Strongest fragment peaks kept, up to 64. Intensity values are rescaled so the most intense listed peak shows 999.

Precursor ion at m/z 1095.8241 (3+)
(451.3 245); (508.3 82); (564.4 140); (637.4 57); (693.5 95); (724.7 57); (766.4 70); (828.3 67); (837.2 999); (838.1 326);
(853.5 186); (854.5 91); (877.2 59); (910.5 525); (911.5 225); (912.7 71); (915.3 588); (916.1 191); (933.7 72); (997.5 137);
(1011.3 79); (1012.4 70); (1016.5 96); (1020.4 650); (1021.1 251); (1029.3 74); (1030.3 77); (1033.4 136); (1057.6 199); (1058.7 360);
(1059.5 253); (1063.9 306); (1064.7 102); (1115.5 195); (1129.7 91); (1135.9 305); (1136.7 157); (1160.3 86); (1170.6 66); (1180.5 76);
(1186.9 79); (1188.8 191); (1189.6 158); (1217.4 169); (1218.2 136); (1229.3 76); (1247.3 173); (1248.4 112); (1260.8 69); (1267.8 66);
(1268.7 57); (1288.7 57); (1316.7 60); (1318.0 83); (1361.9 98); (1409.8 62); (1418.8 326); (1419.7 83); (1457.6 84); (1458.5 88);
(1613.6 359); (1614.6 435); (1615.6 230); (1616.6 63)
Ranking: {"[Acetyl]-MEDSM[Oxidation]DM[Oxidation]DMSPLRPQNYLFGC[Carbamidomethyl]ELK[TMTpro]": 0.65, "[Acetyl]-M[Oxidation]EDSMDM[Oxidation]DMSPLRPQNYLFGC[Carbamidomethyl]ELK[TMTpro]": 0.15, "[Acetyl]-M[Oxidation]EDSM[Oxidation]DMDMSPLRPQNYLFGC[Carbamidomethyl]ELK[TMTpro]": 0.10}
Positional isomers that this scan does not fully resolve.
Protein: Nucleophosmin (NPM1, P06748)
Neutral mass: 3284.450 Da
Fragment ions, taking the likeliest candidate: 451.3 is y1, 564.4 is y2, 693.5 is y3, 837.2 is y11^2, 853.5 is y4, 854.5 is y4 isotope, 910.5 is y5, 911.5 is y5 isotope, 915.3 is y12^2, 1020.4 is y14^2, 1029.3 is b8, 1057.6 is y6, 1058.7 is b17^2, 1063.9 is y15^2, 1160.3 is b9, 1170.6 is y7, 1186.9 is y17^2, 1188.8 is b19^2, 1217.4 is b20^2, 1229.3 is b10-18, 1247.3 is b10, 1248.4 is b10 isotope, 1316.7 is y8-17, 1318.0 is y19^2, 1361.9 is b22^2, 1457.6 is b12, 1458.5 is b12 isotope, 1613.6 is b13, 1614.6 is b13 isotope

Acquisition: Sample source (organism): Homo sapiens. Conditions of this sample: material: retina (macular punch inferior to fovea); mixed in multiplex: post-mortem interval 12 h and 18 h, 7 donors; fraction: high pH fraction 23% acetonitrile. Protein digestion was performed with trypsin. Mass spectrometer: Orbitrap Eclipse. Fragmentation method: CID. Fragment tolerance: 0.5 m/z.